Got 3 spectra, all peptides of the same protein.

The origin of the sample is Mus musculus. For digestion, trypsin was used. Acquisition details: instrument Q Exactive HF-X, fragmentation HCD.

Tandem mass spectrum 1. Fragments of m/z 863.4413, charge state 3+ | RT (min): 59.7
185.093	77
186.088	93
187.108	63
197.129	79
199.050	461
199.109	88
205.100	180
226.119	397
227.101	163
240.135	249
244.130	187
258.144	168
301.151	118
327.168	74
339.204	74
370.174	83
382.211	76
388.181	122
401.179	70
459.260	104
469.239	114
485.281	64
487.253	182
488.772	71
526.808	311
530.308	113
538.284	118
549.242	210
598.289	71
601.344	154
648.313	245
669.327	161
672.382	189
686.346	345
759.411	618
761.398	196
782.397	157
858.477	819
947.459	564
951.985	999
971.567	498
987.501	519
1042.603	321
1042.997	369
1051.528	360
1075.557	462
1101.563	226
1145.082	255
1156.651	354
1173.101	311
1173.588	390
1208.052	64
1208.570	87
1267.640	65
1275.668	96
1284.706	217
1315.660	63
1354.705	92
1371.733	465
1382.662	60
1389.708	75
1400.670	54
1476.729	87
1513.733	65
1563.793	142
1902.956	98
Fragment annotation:
187.108	int. SV
226.119	b2-H2O
227.101	b2-NH3
244.130	b2
301.151	b3
370.174	b4-H2O
388.181	b4
401.179	y3-NH3
459.260	a5
469.239	b5-H2O
487.253	b5
538.284	y9^2
549.242	y4
598.289	b6-NH3
648.313	y5
669.327	b7-NH3
686.346	b7
761.398	y6
782.397	y14^2
947.459	y8
951.985	y17^2
987.501	y18^2
1042.997	y19-NH3^2
1051.528	y19^2
1075.557	y9
1173.101	y22^2
1275.668	y11
1382.662	b14-H2O
1389.708	y12
1400.670	b14
1476.729	y13
1513.733	b15
1563.793	y14
1902.956	y17
Candidates, best first:
  DKGSVQAPEISSNSIKDALVMNER 99%

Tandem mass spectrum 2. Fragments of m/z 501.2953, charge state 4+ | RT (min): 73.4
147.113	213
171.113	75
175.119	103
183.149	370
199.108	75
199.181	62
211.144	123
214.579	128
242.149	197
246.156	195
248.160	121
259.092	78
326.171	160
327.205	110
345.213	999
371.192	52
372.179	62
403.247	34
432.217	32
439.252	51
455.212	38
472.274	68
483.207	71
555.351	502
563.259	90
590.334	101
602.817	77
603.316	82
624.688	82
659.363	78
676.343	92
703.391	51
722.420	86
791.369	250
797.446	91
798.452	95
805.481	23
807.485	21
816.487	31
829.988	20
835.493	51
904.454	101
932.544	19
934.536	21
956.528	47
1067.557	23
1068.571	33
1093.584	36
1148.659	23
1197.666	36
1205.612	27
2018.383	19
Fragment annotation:
147.113	y1
171.113	int. PT-CO
183.149	int. LP-CO
199.108	int. PT
211.144	int. LP
242.149	b2
248.160	y2
259.092	int. EE
327.205	y3-H2O
345.213	y3
371.192	b3
372.179	int. EEI
403.247	y7^2
472.274	int. KTLE
483.207	b4-NH3
555.351	y5
590.334	b10-H2O^2
659.363	b11-NH3^2
805.481	y7
807.485	y14-H2O^2
816.487	y14^2
934.536	y8
1148.659	y10
1197.666	b10
Candidates, best first:
  LQEEIIKTLEHLPIPTK 99%

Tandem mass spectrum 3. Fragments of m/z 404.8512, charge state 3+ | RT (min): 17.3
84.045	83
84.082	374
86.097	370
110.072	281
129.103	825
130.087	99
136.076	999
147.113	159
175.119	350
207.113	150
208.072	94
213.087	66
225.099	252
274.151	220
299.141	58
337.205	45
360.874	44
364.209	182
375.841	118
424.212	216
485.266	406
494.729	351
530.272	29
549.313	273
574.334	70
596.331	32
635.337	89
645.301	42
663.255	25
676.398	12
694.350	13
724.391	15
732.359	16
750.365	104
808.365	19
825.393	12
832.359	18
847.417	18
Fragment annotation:
84.045	immonium E-H2O
110.072	immonium H
136.076	immonium Y
175.119	y1
225.099	b2
274.151	y4^2
375.841	y8^3
494.729	y7^2
530.272	y4-NH3
645.301	y5-NH3
808.365	y6-NH3
825.393	y6
Candidates, best first:
  SHYYDSERR 98%

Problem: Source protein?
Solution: Histone-lysine N-methyltransferase SETD2 (Setd2, E9Q5F9).